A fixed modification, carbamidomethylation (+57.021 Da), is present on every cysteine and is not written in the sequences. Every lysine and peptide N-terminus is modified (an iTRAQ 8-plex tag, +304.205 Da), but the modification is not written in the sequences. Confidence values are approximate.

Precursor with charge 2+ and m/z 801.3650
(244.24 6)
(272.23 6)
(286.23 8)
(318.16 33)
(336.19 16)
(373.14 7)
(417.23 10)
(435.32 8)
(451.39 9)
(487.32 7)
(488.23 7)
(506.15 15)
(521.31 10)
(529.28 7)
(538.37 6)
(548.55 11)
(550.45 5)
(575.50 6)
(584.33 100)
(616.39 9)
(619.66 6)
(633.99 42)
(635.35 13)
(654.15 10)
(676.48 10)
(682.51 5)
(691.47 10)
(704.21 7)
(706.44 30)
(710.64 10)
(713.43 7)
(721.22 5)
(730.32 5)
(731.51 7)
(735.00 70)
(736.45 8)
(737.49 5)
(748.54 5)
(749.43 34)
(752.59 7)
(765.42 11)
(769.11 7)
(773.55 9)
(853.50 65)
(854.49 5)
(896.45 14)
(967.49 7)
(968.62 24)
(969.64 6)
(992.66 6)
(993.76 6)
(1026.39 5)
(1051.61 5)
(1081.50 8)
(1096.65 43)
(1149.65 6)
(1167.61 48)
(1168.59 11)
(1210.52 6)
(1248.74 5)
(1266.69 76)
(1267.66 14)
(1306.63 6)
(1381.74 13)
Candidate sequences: {"SENAFDQAVDSD": "secure"}
Elemental formula: C59[13C]7H100N17[15N]O28
Matched intensity: 54%
Backbone bonds with an ion: 10 of 11
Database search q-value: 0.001
Residues whose order the peaks leave open: S11-D12
Ions assigned: b9 = 1266.69; b5 = 853.50; b8 = 1167.61; b7 = 1096.65; y7 = 749.43; y3-H2O = 318.16; b4 = 706.44; b6 = 968.62; y3 = 336.19; y5 = 506.15; b9+i = 1267.66; y8 = 896.45; b10 = 1381.74; b3 = 635.35; b8+i = 1168.59; y4-H2O = 417.23; b2 = 521.31; y6-H2O = 616.39; y4 = 435.32; y10 = 1081.50; y5-H2O = 488.23; y9 = 967.49; y11 = 1210.52; b8-H2O = 1149.65; b6+i = 969.64; b9-H2O = 1248.74; b5+i = 854.49

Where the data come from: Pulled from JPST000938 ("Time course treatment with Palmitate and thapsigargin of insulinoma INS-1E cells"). Sampled organism(s): Rattus rattus. Sample conditions: material: INS-1E insulinoma cells; strain: INS-1E. Cleaved with trypsin. Mass spectrometer: LTQ Orbitrap Velos. Fragmentation method: CID. The fragment scans are low resolution (about ±0.5 m/z).